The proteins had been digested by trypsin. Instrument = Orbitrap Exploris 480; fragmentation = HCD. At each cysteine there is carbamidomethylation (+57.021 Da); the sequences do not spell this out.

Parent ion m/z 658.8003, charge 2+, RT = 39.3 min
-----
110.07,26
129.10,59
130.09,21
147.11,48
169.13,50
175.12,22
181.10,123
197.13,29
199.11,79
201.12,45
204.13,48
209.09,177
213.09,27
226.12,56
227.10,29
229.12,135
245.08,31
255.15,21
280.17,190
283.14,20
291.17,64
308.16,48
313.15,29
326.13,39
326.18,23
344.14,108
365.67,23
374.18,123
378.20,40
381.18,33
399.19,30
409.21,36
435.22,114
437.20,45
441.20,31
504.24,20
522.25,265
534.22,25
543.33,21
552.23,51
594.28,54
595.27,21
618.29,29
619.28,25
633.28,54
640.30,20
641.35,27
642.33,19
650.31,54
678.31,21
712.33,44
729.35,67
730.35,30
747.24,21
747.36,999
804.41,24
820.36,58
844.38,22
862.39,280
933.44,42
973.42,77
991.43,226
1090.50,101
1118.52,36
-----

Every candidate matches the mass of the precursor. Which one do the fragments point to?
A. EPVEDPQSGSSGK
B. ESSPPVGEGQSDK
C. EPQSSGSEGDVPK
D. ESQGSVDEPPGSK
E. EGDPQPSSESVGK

A
Compare the matched b and y ions: 14 for A, 2 for B, 4 for C, 4 for D and 3 for E.

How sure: near certain
What each peak is: y1-H2O at 129.10, y1-NH3 at 130.09, y1 at 147.11, int. PV-CO at 169.13, int. PV at 197.13, a2 at 199.11, int. VE-CO at 201.12, y2 at 204.13, b2-H2O at 209.09, int. DP at 213.09, int. PQ at 226.12, b2 at 227.10, int. VE at 229.12, int. ED at 245.08, y3 at 291.17, b3-H2O at 308.16, int. PQS at 313.15, int. VED at 344.14, y8-NH3(2+) at 365.67, y8(2+) at 374.18, y4 at 378.20, y5 at 435.22, b4-H2O at 437.20, int. PVED at 441.20, y6-H2O at 504.24, y6 at 522.25, b5-H2O at 552.23, y12(2+) at 594.28, y7-NH3 at 633.28, y7 at 650.31, y8-H2O at 729.35, y8 at 747.36, y9-H2O at 844.38, y9 at 862.39, y10-H2O at 973.42, y10 at 991.43, y11 at 1090.50